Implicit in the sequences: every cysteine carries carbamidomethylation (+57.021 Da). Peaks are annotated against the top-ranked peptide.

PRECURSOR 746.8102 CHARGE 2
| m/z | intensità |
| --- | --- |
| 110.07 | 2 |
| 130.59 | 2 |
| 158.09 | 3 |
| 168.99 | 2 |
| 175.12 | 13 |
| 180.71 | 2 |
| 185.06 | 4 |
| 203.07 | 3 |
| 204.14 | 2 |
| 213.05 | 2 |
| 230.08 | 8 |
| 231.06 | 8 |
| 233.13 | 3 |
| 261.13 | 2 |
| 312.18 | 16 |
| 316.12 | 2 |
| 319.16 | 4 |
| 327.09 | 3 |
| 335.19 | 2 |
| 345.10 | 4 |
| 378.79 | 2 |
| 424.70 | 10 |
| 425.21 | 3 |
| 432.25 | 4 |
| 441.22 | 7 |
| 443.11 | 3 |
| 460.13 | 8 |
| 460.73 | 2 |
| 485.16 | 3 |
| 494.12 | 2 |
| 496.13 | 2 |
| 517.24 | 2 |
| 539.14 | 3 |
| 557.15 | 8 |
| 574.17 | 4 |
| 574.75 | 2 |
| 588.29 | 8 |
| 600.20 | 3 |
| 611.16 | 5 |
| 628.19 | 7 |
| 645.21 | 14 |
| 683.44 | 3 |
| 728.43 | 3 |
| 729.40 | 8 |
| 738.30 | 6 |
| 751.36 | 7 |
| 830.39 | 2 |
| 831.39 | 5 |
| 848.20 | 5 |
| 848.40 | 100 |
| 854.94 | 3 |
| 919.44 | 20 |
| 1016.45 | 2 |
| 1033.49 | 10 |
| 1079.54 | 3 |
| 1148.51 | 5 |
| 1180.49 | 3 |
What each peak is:
848.40	y6
919.44	y7
312.18	y2
645.21	b6
175.12	y1
1033.49	y8
424.70	y6++
231.06	b2
557.15	b5-NH3
460.13	b4
230.08	DN internal
588.29	y4
751.36	y5
628.19	b6-NH3
441.22	y3
738.30	precursor-NH3++
1148.51	y9
574.17	b5
345.10	b3
443.11	b4-NH3
203.07	a2
327.09	b3-H2O
233.13	PY-CO internal
158.09	y1-NH3
830.39	y6-H2O
1016.45	y8-NH3
110.07	imm. H
261.13	PY internal
213.05	b2-H2O
574.75	y9++
Call: DDNDNAPYFEHR (confidence 0.99)
Elemental formula: C63H85N19O24; Calculated mass: 1491.6015 Da; Share of listed intensity explained: 77%; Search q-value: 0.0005; Taxon: Homo sapiens; Observed mass: 1491.606 Da; Specificity: one end was not made by the enzyme

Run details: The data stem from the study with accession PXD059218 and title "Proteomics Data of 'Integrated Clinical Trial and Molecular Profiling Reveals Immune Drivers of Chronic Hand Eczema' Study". The sample under study is from Homo sapiens. Conditions of this sample: material: skin. Proteolysis was carried out with trypsin. Data were collected with HCD fragmentation on Orbitrap Exploris 480.